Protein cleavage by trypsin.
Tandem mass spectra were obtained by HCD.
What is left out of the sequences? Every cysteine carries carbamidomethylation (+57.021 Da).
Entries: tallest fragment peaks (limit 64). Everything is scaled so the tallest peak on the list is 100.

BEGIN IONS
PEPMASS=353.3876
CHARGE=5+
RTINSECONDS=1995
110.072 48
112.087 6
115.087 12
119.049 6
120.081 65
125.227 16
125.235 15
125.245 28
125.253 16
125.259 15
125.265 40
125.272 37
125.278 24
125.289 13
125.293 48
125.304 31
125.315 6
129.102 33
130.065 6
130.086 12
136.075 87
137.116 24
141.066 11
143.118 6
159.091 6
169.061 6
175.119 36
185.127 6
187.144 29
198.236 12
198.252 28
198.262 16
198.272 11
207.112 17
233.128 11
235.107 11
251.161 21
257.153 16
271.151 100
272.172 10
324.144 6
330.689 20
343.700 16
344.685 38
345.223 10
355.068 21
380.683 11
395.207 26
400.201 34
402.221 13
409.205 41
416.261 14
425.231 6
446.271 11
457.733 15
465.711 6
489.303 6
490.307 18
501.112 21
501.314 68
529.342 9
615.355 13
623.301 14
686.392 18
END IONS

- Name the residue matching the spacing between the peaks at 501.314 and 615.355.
  Measured gap 114.041 versus residue mass 114.043: a match to asparagine (N).

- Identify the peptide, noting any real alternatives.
  #1 RGGNRFEPYANPTKR, probability 0.99

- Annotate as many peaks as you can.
  112.087 imm R-17
120.081 imm F
136.075 imm Y
175.119 y1
207.112 YA-28 internal
235.107 YA internal
251.161 y4(2+)
271.151 b3
343.700 y6(2+)
344.685 b6(2+)
400.201 b7-18(2+)
409.205 b7(2+)
425.231 y7(2+)
457.733 b8(2+)
501.314 y4
615.355 y5
686.392 y6

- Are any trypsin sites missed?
  Yes; the enzyme missed 3, after R1, R5 and K14.

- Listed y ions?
  y1, y4, y5, y6 and y7.

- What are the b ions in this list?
  b3, b6, b7 and b8.